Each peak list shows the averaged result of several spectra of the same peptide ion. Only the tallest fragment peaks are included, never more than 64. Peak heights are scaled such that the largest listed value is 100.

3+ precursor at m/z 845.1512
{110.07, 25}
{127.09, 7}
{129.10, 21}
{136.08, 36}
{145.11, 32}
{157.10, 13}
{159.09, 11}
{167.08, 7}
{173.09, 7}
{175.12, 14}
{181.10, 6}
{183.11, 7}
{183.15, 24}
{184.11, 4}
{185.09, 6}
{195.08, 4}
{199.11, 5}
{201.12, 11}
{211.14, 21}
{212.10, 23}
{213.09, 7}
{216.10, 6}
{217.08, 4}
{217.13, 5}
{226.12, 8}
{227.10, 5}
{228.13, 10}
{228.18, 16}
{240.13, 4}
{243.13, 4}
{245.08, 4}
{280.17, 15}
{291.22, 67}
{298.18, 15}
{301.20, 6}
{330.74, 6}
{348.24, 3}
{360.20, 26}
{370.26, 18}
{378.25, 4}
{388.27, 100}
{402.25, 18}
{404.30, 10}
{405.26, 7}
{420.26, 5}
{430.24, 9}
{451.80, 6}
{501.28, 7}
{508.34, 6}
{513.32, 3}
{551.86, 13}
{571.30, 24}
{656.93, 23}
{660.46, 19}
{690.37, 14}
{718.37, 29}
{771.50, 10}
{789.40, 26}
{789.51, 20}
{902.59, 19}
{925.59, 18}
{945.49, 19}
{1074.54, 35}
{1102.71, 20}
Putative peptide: [iTRAQ4plex]-TNPNFAGVEFPLSLIEK[iTRAQ4plex]PK[iTRAQ4plex] (prob. 0.99)
Chemical formula: C110[13C]9H189N26[15N]3O31
Theoretical neutral mass: 2532.4317 Da
Share of listed intensity explained: 74%
Bond coverage: 14 of 18
Order not fixed by the main ion series: T1-N2, P3-N4, G7-V8, P11-L12
Interpreted peaks: 129.10 is int. GV-28, 145.11 is cleaved tag, 157.10 is int. GV, 183.11 is int. LS-18, 183.15 is int. PL-28, 184.11 is int. NP-28, 201.12 is int. LS, 211.14 is int. PL, 212.10 is int. NP, 228.13 is int. AGV, 243.13 is int. IE, 280.17 is int. PLS-18, 291.22 is y1, 298.18 is int. PLS, 330.74 is y3^2, 360.20 is b2, 370.26 is y2-18, 388.27 is y2, 402.25 is int. EK[iTRAQ4plex], 451.80 is y5^2, 508.34 is y6^2, 551.86 is y7^2, 571.30 is b4, 656.93 is y9^2, 660.46 is y3, 690.37 is a5, 718.37 is b5, 771.50 is y4-18, 789.40 is b6, 789.51 is y4, 902.59 is y5, 945.49 is b8, 1074.54 is b9, 1102.71 is y7

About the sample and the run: Source organism: Plasmodium falciparum. The data were collected using HCD fragmentation.